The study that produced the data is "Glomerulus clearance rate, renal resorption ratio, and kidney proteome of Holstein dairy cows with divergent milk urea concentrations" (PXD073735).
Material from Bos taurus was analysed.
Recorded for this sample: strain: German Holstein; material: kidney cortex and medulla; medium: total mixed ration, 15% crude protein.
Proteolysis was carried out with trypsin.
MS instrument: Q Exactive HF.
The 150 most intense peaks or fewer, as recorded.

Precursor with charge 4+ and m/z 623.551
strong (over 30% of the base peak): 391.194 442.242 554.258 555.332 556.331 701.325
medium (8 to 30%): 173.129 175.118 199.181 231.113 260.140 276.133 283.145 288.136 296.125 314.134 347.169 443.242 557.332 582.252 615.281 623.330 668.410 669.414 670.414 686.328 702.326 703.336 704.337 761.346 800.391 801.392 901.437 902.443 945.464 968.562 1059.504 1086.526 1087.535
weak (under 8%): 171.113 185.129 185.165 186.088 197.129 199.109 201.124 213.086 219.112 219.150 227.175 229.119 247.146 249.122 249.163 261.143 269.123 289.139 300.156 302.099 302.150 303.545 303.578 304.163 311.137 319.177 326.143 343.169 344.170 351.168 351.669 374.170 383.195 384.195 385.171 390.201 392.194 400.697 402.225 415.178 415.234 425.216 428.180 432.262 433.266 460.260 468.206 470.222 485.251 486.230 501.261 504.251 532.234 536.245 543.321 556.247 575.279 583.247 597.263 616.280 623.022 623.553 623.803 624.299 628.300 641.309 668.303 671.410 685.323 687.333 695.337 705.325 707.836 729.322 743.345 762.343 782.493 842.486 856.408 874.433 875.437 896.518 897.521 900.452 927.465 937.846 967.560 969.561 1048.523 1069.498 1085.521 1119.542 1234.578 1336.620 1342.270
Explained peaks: y(1) +R = 175.12; y(2) +E = 304.16; y(3) +S = 391.19; y(4) +Y = 554.26; y(5) +F = 701.33; y(5)++ = 351.17; y(6) +V = 800.39; y(6)++ = 400.70; y(7) +T = 901.44; y(8) +F = 1048.52; y(9) +A = 1119.54; y(10) +D = 1234.58; y(11)++ +T = 668.30; b(3) +AGF = 276.13; b(4) +A = 347.17; b(5) +L = 460.26; b(6) +D = 575.28; b(8) +EG = 761.35; b(9) +L = 874.43; b(10) +A = 945.46; b(11) +N = 1059.50; y(3)-NH3 = 374.17; y(4)-H2O = 536.25; y(4)-NH3++ = 269.12; y(12)-H2O++ = 707.84; b(5)-H2O = 442.24; b(8)-H2O = 743.35; b(9)-H2O = 856.41; b(10)-H2O = 927.47; a(4) = 319.18; a(5) = 432.26; p++++ = 623.55; GL internal = 171.11; TV-CO internal = 173.13; AL internal = 185.13; AN internal = 186.09; PT internal = 199.11; TV internal = 201.12; FA internal = 219.11; VF-CO internal = 219.15; LD internal = 229.12; FT-H2O internal = 231.11; VF internal = 247.15; FT internal = 249.12; FY-CO internal = 283.15; PTD-H2O internal = 296.13; ALD internal = 300.16; DEG internal = 302.10; FY internal = 311.14; PTD internal = 314.13; PTDA internal = 385.17; NPTD internal = 428.18; y(5)++ M+1 = 351.67; y(3) M+1 = 392.19; a(5) M+1 = 433.27; b(5)-H2O M+1 = 443.24; p++++ M+1 = 623.80; y(5) M+1 = 702.33; b(8) M+1 = 762.34; y(6) M+1 = 801.39; b(9) M+1 = 875.44; y(7) M+1 = 902.44
Interpretation: AGFALDEGLANPTDAFTVFYSER
ID confidence: very strong
Modified residues: none
Calculated monoisotopic mass: 2490.1703 Da
Intensity explained: 56%
Backbone bonds with an ion: 19 of 22